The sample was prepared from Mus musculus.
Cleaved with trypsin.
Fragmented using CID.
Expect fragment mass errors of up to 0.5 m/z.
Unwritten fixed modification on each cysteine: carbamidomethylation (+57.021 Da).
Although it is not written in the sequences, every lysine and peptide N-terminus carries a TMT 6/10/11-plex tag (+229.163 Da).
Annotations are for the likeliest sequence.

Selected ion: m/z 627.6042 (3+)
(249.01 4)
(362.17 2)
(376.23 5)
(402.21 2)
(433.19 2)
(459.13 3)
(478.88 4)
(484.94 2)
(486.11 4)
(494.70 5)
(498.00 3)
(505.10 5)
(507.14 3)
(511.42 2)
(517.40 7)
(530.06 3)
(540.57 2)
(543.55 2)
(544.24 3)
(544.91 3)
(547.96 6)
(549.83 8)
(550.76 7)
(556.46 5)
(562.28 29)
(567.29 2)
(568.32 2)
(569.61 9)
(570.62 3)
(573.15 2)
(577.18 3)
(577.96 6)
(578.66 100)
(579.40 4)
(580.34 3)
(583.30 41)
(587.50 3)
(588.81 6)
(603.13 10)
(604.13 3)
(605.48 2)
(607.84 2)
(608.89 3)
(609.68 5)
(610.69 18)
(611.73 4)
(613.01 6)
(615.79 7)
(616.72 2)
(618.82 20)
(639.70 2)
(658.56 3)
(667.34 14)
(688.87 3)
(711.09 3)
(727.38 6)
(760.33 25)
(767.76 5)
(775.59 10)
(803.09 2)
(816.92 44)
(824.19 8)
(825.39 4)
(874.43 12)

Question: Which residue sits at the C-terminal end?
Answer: Aspartate (D).

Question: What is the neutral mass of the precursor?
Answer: 1879.791 Da, the result of (m/z minus 1.00728) times 3.

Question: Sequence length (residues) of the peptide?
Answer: Residue count: 15.

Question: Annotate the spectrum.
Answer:
y2+ +DD: 249.01
y4+ +AL: 433.19
b12++: 760.33
b13++ +L: 816.92
b14++ +D: 874.43
b14+++: 583.30

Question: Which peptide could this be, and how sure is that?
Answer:
* HGSYENAVHS(ph)GALDD	0.99

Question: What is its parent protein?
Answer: T-complex protein 1 subunit alpha (Tcp1, P11983), residues 542 to 556.